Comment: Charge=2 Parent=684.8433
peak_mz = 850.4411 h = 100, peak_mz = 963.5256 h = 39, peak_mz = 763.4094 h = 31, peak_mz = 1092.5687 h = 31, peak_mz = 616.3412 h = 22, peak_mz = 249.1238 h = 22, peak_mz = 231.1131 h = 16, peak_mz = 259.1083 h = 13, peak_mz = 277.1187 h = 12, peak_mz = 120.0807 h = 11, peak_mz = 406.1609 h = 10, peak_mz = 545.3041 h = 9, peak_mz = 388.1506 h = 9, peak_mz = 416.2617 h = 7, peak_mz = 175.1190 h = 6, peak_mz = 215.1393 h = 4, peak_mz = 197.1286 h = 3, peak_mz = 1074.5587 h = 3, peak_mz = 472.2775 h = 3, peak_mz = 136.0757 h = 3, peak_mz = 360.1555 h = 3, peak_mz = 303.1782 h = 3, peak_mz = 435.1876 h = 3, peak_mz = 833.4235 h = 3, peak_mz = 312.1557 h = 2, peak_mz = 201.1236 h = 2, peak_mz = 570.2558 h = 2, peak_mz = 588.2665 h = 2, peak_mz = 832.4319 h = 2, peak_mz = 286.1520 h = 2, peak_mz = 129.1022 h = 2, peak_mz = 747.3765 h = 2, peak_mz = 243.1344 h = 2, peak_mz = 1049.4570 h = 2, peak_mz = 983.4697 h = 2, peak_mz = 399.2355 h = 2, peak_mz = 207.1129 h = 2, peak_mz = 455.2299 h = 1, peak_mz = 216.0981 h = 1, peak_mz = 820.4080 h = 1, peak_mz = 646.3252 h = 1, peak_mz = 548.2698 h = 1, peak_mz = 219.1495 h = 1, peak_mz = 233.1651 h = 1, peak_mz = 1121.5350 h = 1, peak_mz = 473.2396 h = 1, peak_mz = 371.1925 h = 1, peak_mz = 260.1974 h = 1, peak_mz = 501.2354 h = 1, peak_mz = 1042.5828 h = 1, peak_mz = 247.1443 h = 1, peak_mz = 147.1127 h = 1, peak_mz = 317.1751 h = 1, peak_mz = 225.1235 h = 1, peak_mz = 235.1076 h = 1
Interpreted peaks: 175.1190 (y(1)), 303.1782 (y(2)), 416.2617 (y(3)), 545.3041 (y(4)), 616.3412 (y(5)), 763.4094 (y(6)), 850.4411 (y(7)), 963.5256 (y(8)), 1092.5687 (y(9)), 277.1187 (b(2)), 406.1609 (b(3)), 286.1520 (y(2)-NH3), 399.2355 (y(3)-NH3), 832.4319 (y(7)-H2O), 1074.5587 (y(9)-H2O), 259.1083 (b(2)-H2O), 388.1506 (b(3)-H2O), 501.2354 (b(4)-H2O), 588.2665 (b(5)-H2O), 249.1238 (a(2)), 201.1236 (int IS), 207.1129 (int SF-CO), 215.1393 (int EI-CO), 225.1235 (int EI-H2O), 235.1076 (int SF), 243.1344 (int EI), 371.1925 (int EIQ), 435.1876 (int SFAE), 120.0807 (imm. F)
Peptide candidates:
#1 EFEISFAEIQR, probability 0.99
Modifications: none | Elemental formula: C62H93N15O20 | Monoisotopic mass: 1367.6721 Da | Precursor mass error: -0.1 ppm | Share of listed intensity explained: 85% | Bonds covered: 9 of 10

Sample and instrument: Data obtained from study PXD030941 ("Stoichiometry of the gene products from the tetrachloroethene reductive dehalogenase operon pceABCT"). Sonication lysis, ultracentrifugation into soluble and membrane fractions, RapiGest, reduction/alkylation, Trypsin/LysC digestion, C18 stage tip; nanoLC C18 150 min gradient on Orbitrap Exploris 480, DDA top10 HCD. The peptides result from digestion with trypsin. MS used: Orbitrap Exploris 480.